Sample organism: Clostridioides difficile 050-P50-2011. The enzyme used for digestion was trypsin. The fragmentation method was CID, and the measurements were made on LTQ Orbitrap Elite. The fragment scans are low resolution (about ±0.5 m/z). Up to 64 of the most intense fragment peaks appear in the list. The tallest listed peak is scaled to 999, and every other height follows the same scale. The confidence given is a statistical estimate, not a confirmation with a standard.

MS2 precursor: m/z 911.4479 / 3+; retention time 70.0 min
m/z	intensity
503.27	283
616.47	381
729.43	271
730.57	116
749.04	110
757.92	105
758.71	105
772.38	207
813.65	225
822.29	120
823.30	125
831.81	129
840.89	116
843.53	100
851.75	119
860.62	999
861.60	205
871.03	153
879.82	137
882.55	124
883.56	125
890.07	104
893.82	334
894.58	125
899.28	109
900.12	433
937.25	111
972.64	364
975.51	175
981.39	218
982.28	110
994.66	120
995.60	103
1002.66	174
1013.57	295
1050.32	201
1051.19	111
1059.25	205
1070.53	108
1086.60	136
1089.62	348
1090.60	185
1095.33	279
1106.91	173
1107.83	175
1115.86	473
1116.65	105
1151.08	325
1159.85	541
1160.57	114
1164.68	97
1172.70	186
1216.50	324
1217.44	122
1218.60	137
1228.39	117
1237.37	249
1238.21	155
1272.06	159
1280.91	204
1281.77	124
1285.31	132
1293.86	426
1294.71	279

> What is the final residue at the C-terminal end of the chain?
K = lysine.

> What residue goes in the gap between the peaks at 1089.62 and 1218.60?
Subtraction gives 128.98, which matches the residue mass of glutamate (E) (129.04).

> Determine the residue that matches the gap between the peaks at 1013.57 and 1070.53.
That is a gap of 56.96, so it matches glycine (G) (residue mass 57.02).

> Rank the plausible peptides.
ATEIEDLQLGKDNSENDMLLNEIK
Probability: 99%
Alternative assignments: none

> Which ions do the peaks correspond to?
{"y15^2 or y7": 860.62, "y20^2": 1159.85, "b20^2": 1115.86, "b23^2": 1293.86, "y5": 616.47, "y9": 1089.62, "y21^2": 1216.50, "b9": 1013.57, "y4": 503.27, "y19^2": 1095.33, "y6": 729.43, "b22^2": 1237.37, "b7": 772.38, "b19^2": 1059.25, "y22^2": 1280.91, "b21^2": 1172.70, "y9 M+1": 1090.60, "y8": 975.51, "b18^2": 1002.66, "y10": 1218.60, "y6 M+1": 730.57, "b17^2": 937.25, "b14-H2O^2": 749.04, "b10": 1070.53, "b14^2": 757.92, "y7-NH3": 843.53}

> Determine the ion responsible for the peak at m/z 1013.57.
The identity of the m/z 1013.57 peak is b9: the first 9 residues (ATEIEDLQL), charge 1+.

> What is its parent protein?
SPOR domain-containing protein (KRM00_003482, A0AAN6A7H7), residues 215 to 238 (not unique: other genes encoding it, 7).

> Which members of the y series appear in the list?
y4, y5, y6, y8, y9, y10, y19, y20, y21 and y22.

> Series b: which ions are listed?
b7, b9, b10, b14, b17, b18, b19, b20, b21, b22 and b23.